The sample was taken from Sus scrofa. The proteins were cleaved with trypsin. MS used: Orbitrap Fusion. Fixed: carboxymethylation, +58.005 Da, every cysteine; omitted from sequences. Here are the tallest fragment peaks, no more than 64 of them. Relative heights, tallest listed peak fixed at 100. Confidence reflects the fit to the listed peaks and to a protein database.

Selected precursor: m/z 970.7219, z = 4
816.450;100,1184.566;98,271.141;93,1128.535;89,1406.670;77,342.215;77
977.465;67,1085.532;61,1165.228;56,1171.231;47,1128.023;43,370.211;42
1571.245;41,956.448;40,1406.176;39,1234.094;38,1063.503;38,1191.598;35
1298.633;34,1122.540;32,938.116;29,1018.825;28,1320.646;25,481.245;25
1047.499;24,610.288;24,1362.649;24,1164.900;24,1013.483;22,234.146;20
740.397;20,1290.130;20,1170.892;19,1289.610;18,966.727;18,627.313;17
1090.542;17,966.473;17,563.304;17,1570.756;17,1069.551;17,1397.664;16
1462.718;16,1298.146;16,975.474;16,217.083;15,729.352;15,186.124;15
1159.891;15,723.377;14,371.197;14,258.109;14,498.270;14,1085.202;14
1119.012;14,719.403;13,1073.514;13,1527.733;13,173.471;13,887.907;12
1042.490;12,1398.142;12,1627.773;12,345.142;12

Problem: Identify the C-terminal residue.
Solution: It is lysine (K).

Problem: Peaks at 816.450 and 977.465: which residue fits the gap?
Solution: The distance between the peaks is 161.015, which fits the residue mass of cysteine (C) with carboxymethylation, 161.015.

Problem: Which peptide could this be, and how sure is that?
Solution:
* VGNVQELSELSEQVLETLHDAMHETLCPGVTDISK (very high, 99%)

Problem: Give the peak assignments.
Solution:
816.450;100 [y8],1184.566;98 [y21 2+],271.141;93 [b3],1128.535;89 [unknown],1406.670;77 [y25 2+ 13C],342.215;77 [a4]
977.465;67 [y9],1085.532;61 [unknown],1165.228;56 [unknown],1171.231;47 [y31 3+ 13C],1128.023;43 [y20 2+],370.211;42 [b4]
1571.245;41 [y28 2+ 13C],956.448;40 [y17 2+],1406.176;39 [y25 2+],1234.094;38 [y22 2+],1063.503;38 [y19 2+],1191.598;35 [y11]
1298.633;34 [unknown],1122.540;32 [unknown],938.116;29 [unknown],1018.825;28 [unknown],1320.646;25 [y12],481.245;25 [b5-NH3]
1047.499;24 [y28 3+],610.288;24 [b6-NH3],1362.649;24 [y24 2+],1164.900;24 [unknown],1013.483;22 [unknown],234.146;20 [y2]
740.397;20 [b7],1290.130;20 [unknown],1170.892;19 [y31 3+],1289.610;18 [y23-NH3 2+],966.727;18 [p-NH3 4+ 13C],627.313;17 [b6]
1090.542;17 [y10],966.473;17 [p-NH3 4+],563.304;17 [y5],1570.756;17 [y28 2+],1069.551;17 [b10],1397.664;16 [y25-NH3 2+]
1462.718;16 [y26 2+],1298.146;16 [y23 2+],975.474;16 [y26 3+],217.083;15 [internal SE],729.352;15 [y13 2+],186.124;15 [unknown]
1159.891;15 [unknown],723.377;14 [b7-NH3],371.197;14 [internal QEL],258.109;14 [internal QE],498.270;14 [b5],1085.202;14 [y29 3+]
1119.012;14 [y20-H2O 2+],719.403;13 [y7],1073.514;13 [b29 3+],1527.733;13 [unknown],173.471;13 [unknown],887.907;12 [y16 2+]
1042.490;12 [unknown],1398.142;12 [unknown],1627.773;12 [unknown],345.142;12 [internal SEQ]

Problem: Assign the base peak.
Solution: m/z 816.450, ion y8, the last 8 residues (PGVTDISK), charge 1+.

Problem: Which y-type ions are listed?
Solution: y2, y5, y7, y8, y9, y10, y11, y12, y13, y16, y17, y19, y20, y21, y22, y23, y24, y25, y26, y28, y29 and y31.

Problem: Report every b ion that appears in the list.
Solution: b3, b4, b5, b6, b7, b10 and b29.